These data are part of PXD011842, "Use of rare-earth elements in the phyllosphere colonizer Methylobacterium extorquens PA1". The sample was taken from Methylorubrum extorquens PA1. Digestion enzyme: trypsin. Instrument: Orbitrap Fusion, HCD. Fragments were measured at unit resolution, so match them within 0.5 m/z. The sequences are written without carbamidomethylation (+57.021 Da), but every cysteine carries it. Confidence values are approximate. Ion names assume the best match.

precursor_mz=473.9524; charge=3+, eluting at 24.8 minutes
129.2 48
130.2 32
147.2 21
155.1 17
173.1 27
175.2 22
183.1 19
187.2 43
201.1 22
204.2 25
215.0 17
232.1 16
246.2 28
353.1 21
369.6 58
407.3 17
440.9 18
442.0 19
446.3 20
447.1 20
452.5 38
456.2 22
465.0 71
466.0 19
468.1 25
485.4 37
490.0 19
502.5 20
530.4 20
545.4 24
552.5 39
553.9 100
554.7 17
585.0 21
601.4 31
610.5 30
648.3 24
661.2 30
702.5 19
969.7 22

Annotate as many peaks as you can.
y1 (147.2), y2 (204.2), y9++ (442.0), y10 (969.7), y10++ (485.4), y11++ (553.9), y11+++ (369.6), y12++ (610.5), y13++ (661.2), b2 (201.1), b11++ (552.5), y1-H2O (129.2), y2-NH3 (187.2), b2-H2O (183.1), a2 (173.1), precursor-H2O+++ (468.1)

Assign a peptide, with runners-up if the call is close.
VTIHSGRPGVVIGK - confident, 99%

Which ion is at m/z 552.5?
The peak at m/z 552.5 belongs to b11++, i.e. the first 11 residues (VTIHSGRPGVV), charge 2+.

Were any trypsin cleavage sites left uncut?
No missed sites.

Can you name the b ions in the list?
b2 and b11.

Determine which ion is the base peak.
Assignment for m/z 553.9: y11++, i.e. the last 11 residues (HSGRPGVVIGK), charge 2+.